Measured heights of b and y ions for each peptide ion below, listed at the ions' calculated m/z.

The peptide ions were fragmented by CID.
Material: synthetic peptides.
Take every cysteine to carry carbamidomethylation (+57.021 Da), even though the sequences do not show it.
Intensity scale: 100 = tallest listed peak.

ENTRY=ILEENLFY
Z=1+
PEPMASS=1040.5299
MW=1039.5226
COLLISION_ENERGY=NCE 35
(442.234 2) y3
(485.261 3) b4
(599.304 18) b5
(712.388 33) b6
(814.362 8) y6
(859.456 100) b7
(927.446 2) y7
END

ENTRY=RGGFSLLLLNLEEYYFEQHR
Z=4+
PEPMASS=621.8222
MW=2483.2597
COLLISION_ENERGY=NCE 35
(309.672 2) b6(2+)
(366.214 21) b7(2+)
(422.756 35) b8(2+)
(479.298 23) b9(2+)
(505.252 9) b5
(536.319 5) b10(2+)
(547.595 6) y12(3+)
(585.290 23) y13(3+)
(586.262 9) y8(2+)
(592.861 11) b11(2+)
(618.336 1) b6
(650.783 17) y9(2+)
(660.679 2) y15(3+)
(707.325 12) y10(2+)
(731.420 39) b7
(764.347 74) y11(2+)
(820.889 100) y12(2+)
(844.504 16) b8
(877.431 73) y13(2+)
(879.411 2) y6
(933.973 17) y14(2+)
END

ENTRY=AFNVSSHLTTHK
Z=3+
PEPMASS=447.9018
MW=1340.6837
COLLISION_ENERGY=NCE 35
(219.113 8) b2
(333.156 3) b3
(368.709 2) y6(2+)
(412.225 8) y7(2+)
(432.224 5) b4
(455.741 15) y8(2+)
(505.275 12) y9(2+)
(519.256 1) b5
(562.296 100) y10(2+)
(635.831 8) y11(2+)
END

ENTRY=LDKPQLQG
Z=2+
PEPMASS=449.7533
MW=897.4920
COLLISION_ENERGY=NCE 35
(204.098 10) y2
(229.118 23) b2
(317.182 7) y3
(348.208 5) b6(2+)
(357.213 21) b3
(412.237 100) b7(2+)
(542.293 26) y5
(582.325 9) b5
(670.388 37) y6
(695.409 35) b6
(785.415 9) y7
END

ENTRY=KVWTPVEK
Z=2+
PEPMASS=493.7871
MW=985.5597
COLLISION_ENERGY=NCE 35
(147.113 2) y1
(228.171 8) b2
(258.152 5) b4(2+)
(276.155 5) y2
(375.224 2) y3
(380.205 14) y6(2+)
(414.250 9) b3
(420.734 4) b7(2+)
(429.740 5) y7(2+)
(472.277 27) y4
(515.298 6) b4
(573.324 20) y5
(612.350 1) b5
(711.419 8) b6
(759.404 100) y6
(840.461 15) b7
(858.472 71) y7
END

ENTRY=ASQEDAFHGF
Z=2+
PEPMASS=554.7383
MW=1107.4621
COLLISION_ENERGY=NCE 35
(166.086 1) y1
(223.108 9) y2
(287.135 6) b3
(347.153 2) y6(2+)
(360.167 33) y3
(411.674 1) y7(2+)
(416.178 22) b4
(443.688 5) b8(2+)
(472.199 11) b9(2+)
(475.704 100) y8(2+)
(507.235 56) y4
(519.220 41) y9(2+)
(531.205 26) b5
(578.272 40) y5
(602.242 16) b6
(693.299 74) y6
(749.310 17) b7
(822.342 84) y7
(886.369 16) b8
(943.390 3) b9
(950.400 16) y8
(1037.432 1) y9
END

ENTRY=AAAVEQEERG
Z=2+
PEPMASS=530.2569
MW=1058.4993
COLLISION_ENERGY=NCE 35
(214.119 23) b3
(232.140 10) y2
(313.187 25) b4
(361.183 15) y3
(374.167 11) y6(2+)
(423.701 15) y7(2+)
(442.230 19) b5
(459.220 62) y8(2+)
(490.226 28) y4
(492.741 52) b9(2+)
(494.738 12) y9(2+)
(570.288 10) b6
(618.284 47) y5
(699.331 12) b7
(747.327 100) y6
(828.373 11) b8
(846.395 31) y7
(917.432 17) y8
END

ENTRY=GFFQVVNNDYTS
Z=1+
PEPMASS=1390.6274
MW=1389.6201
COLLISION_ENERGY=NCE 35
(480.224 6) b4
(579.293 26) b5
(599.231 3) y5
(678.361 60) b6
(713.274 21) y6
(792.404 18) b7
(812.342 53) y7
(906.447 25) b8
(911.411 16) y8
(1021.474 43) b9
(1039.469 19) y9
(1184.537 91) b10
(1186.537 21) y10
(1285.585 100) b11
END

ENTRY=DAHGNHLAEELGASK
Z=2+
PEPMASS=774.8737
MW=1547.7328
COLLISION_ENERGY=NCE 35
(305.182 2) y3
(324.130 5) b3
(362.203 10) y4
(367.190 2) y7(2+)
(381.152 5) b4
(408.691 2) b8(2+)
(459.251 7) y9(2+)
(473.212 7) b9(2+)
(475.287 17) y5
(495.195 12) b5
(537.734 12) b10(2+)
(584.801 5) y11(2+)
(594.276 2) b11(2+)
(604.330 21) y6
(613.312 7) y12(2+)
(622.786 21) b12(2+)
(632.254 12) b6
(658.305 12) b13(2+)
(681.842 100) y13(2+)
(701.821 17) b14(2+)
(717.360 60) y14(2+)
(733.373 17) y7
(745.338 24) b7
(804.410 33) y8
(816.375 12) b8
(917.494 21) y9
(945.417 17) b9
(1054.553 29) y10
(1074.460 21) b10
(1168.596 17) y11
(1187.544 19) b11
(1225.617 43) y12
(1244.565 7) b12
(1315.603 17) b13
(1402.635 10) b14
END

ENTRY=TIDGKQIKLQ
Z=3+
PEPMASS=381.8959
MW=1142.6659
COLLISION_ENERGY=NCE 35
(215.139 7) b2
(407.761 5) y7(2+)
(465.274 100) y8(2+)
(499.306 1) b9(2+)
(501.340 1) y4
(515.282 3) b5
(521.816 3) y9(2+)
END

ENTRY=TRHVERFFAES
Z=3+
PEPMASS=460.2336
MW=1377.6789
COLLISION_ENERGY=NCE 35
(395.215 2) b3
(537.286 4) b8(2+)
(572.804 14) b9(2+)
(623.326 1) b5
(637.325 100) b10(2+)
END

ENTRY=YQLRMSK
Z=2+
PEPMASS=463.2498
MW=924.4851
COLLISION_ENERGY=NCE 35
(147.113 6) y1
(234.145 5) y2
(261.147 4) y4(2+)
(292.129 40) b2
(346.681 2) b5(2+)
(365.185 7) y3
(381.718 16) y6(2+)
(390.197 3) b6(2+)
(405.213 4) b3
(521.286 19) y4
(561.314 9) b4
(634.370 100) y5
(692.355 12) b5
(762.429 15) y6
(779.387 31) b6
END

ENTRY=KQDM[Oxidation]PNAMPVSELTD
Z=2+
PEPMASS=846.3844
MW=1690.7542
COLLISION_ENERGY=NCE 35
(348.177 3) y3
(372.188 1) b3
(477.219 2) y4
(519.223 9) b4
(564.251 7) y5
(608.278 1) b11(2+)
(672.800 14) b12(2+)
(729.342 43) b13(2+)
(730.319 5) b6
(760.372 86) y7
(779.866 60) b14(2+)
(801.356 19) b7
(891.413 17) y8
(932.396 100) b8
(962.450 2) y9
(1029.449 2) b9
(1128.518 26) b10
(1173.546 18) y11
(1215.550 6) b11
(1320.581 2) y12
(1344.592 12) b12
(1435.608 2) y13
(1457.676 4) b13
END

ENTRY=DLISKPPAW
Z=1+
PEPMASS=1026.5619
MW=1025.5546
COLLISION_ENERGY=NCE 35
(342.202 3) b3
(373.187 4) y3
(429.234 7) b4
(470.240 100) y4
(557.329 3) b5
(598.335 6) y5
(654.382 5) b6
(685.367 7) y6
(798.451 2) y7
(822.472 8) b8
(911.535 9) y8
END